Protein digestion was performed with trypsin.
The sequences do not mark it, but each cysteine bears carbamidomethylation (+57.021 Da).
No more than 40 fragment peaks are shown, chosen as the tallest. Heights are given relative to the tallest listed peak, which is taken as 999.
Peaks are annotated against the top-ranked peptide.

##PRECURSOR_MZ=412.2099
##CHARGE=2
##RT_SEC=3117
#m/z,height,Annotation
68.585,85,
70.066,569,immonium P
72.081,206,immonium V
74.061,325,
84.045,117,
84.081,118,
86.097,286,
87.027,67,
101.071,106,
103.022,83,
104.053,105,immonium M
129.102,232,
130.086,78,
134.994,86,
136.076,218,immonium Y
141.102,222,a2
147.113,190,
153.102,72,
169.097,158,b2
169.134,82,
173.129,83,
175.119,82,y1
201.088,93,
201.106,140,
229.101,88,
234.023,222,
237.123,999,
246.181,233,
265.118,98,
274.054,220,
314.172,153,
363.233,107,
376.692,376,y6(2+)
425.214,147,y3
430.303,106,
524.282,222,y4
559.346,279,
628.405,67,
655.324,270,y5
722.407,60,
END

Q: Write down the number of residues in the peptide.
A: It has 7 residues.

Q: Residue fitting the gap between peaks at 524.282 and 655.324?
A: Measured gap 131.042 versus residue mass 131.040: a match to methionine (M).

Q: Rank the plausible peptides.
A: APMVSYR (99%)

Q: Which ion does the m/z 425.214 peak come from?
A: m/z 425.214 is due to y3, that is, the last 3 residues (SYR), charge 1+.